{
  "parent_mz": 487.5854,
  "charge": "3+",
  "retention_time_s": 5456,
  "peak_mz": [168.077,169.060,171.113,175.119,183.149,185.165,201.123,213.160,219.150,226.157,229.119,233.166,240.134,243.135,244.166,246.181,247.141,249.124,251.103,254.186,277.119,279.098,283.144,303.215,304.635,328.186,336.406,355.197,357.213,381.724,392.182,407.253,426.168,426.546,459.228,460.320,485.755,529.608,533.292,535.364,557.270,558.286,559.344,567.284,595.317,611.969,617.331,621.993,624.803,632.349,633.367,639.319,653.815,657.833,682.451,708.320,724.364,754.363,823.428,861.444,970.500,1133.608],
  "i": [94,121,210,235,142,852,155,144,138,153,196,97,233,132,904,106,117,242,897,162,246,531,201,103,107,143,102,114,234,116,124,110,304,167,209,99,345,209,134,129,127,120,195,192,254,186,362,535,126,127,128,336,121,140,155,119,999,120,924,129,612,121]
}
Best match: VIDYFVEEYKR, probability 0.99
Calculated monoisotopic mass: 1459.7347 Da
Precursor error: -0.2 ppm
Explained intensity: 36%
Bond coverage: 8 of 10
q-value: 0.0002
Protein: tRNA-specific 2-thiouridylase MnmA (mnmA, O67274)
Interpreted peaks:
ion	m/z
y5	724.364
y6	823.428
a2	185.165
y7	970.500
y7²⁺	485.755
internal DYF	426.168
y4	595.317
y1	175.119
y8²⁺	567.284
b2	213.160
b3	328.186
y9²⁺	624.803
internal IDY	392.182
y8-H2O²⁺	558.286
y2	303.215

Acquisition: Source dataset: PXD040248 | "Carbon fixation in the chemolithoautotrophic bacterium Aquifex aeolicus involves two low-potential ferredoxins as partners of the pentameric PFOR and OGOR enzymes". Species sampled: Aquifex aeolicus. Experimental condition: strain: VF5; material: cells; medium: SME mineral medium with H2/CO2 and thiosulfate; time: late exponential phase; extract: soluble fraction. Proteins were proteolysed with trypsin. Setup: Q Exactive, HCD.